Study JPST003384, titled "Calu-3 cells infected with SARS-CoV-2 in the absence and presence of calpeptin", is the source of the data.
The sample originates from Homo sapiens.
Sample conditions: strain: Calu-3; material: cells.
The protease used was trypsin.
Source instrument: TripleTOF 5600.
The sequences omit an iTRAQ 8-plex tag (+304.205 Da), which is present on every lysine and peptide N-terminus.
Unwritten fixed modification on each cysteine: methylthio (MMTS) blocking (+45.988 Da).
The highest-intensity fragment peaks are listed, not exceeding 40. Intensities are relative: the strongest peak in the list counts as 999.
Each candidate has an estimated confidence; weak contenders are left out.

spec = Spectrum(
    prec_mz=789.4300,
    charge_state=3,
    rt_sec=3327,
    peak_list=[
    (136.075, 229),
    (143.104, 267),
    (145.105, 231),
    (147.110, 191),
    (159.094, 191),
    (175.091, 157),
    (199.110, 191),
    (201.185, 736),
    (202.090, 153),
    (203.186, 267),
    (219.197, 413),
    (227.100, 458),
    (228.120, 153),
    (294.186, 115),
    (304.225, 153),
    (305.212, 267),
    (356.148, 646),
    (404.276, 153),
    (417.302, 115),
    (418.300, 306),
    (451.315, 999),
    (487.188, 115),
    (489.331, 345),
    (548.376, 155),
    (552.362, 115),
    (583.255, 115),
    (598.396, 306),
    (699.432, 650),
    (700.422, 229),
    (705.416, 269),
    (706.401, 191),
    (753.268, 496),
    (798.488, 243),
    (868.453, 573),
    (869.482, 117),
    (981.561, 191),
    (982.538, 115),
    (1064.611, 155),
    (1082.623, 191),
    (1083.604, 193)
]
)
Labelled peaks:
mz,ion
451.315,y1 +K
598.396,y2 +F
699.432,y3 +T
798.488,y4 +V
418.300,b1 +L
489.331,b2 +A
705.416,b4 +SE
981.561,b6 +YL
1082.623,b7 +T
1064.611,b7-H2O
548.376,a3
356.148,internal-PEE
487.188,internal-PEEM
136.075,imm Y
305.212,tag ion
Candidate: LASEYLTPEEMVTFK 99%
Mods: only the fixed ones; Elemental formula: C94[13C]14H172N22[15N]2O32S; Monoisotopic mass: 2365.2701 Da; Mass error: -0.8 ppm; Cleavages seen: 9 of 14; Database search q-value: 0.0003